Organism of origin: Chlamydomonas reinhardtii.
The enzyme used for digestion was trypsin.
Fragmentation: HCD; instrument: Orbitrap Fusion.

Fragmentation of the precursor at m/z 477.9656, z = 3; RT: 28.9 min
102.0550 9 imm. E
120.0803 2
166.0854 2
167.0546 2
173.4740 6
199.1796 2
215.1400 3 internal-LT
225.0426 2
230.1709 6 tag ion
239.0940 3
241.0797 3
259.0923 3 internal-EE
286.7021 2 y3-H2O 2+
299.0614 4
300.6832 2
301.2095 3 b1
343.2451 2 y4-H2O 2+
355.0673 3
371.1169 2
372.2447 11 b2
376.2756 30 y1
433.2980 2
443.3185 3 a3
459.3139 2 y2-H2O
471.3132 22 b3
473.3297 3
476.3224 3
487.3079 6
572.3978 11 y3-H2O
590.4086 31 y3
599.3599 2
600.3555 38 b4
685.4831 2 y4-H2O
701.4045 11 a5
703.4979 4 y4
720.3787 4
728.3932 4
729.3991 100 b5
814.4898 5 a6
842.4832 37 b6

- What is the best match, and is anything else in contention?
  [+229.1629]-AAVEELLTK[+229.1629] - 99%

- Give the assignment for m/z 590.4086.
  At m/z 590.4086: y3, corresponding to the last 3 residues (LTK), charge 1+.

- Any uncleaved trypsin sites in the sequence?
  The peptide contains none.

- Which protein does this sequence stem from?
  ABC transporter domain-containing protein (CHLRE_07g313250v5, A0A2K3DIH7), residues 154 to 162.

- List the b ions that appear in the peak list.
  b1, b2, b3, b4, b5 and b6.